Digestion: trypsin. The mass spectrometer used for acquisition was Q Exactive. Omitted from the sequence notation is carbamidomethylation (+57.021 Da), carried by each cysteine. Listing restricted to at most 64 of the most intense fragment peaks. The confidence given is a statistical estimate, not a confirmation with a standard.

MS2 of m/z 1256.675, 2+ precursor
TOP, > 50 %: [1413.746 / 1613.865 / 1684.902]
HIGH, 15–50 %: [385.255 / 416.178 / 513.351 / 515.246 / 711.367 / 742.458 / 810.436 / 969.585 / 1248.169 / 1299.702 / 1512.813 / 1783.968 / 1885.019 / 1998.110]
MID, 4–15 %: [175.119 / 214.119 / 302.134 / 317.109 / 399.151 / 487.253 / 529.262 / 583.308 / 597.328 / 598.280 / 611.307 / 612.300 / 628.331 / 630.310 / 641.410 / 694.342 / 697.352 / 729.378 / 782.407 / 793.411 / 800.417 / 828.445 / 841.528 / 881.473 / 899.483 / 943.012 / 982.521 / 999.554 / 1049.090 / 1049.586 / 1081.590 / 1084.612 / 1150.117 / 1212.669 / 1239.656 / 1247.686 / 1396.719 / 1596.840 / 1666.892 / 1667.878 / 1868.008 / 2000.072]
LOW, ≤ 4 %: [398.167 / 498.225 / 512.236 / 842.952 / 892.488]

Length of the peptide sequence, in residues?
A total of 23 residues.

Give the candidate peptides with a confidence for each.
VNSDVLTVATVNSQDQVTQKPLR (0.99)

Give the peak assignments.
- 175.119: y1+
- 385.255: y3+
- 513.351: y4+
- 641.410: y5+
- 742.458: y6+
- 841.528: y7+
- 969.585: y8+
- 1084.612: y9+
- 1212.669: y10+
- 1299.702: y11+
- 1413.746: y12+
- 1512.813: y13+
- 1613.865: y14+
- 1684.902: y15+
- 842.952: y15++
- 1783.968: y16+
- 892.488: y16++
- 1885.019: y17+
- 943.012: y17++
- 1998.110: y18+
- 999.554: y18++
- 1049.090: y19++
- 1150.117: y21++
- 214.119: b2+
- 416.178: b4+
- 515.246: b5+
- 628.331: b6+
- 729.378: b7+
- 828.445: b8+
- 899.483: b9+
- 1396.719: y12-NH3+
- 1596.840: y14-NH3+
- 1666.892: y15-H2O+
- 1667.878: y15-NH3+
- 398.167: b4-H2O+
- 399.151: b4-NH3+
- 498.225: b5-NH3+
- 611.307: b6-NH3+
- 711.367: b7-H2O+
- 810.436: b8-H2O+
- 881.473: b9-H2O+
- 982.521: b10-H2O+
- 1081.590: b11-H2O+
- 487.253: a5+
- 1248.169: p-NH3++
- 302.134: int SDV
- 317.109: int NSD
- 1049.586: y19++ iso1

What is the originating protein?
DNA-binding protein Fis (fis, Q7N015), residues 6 to 28.

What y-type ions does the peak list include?
y1, y3, y4, y5, y6, y7, y8, y9, y10, y11, y12, y13, y14, y15, y16, y17, y18, y19 and y21.

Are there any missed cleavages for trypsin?
No, none.

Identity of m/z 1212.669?
m/z 1212.669 is y10+: the last 10 residues (QDQVTQKPLR), charge 1+.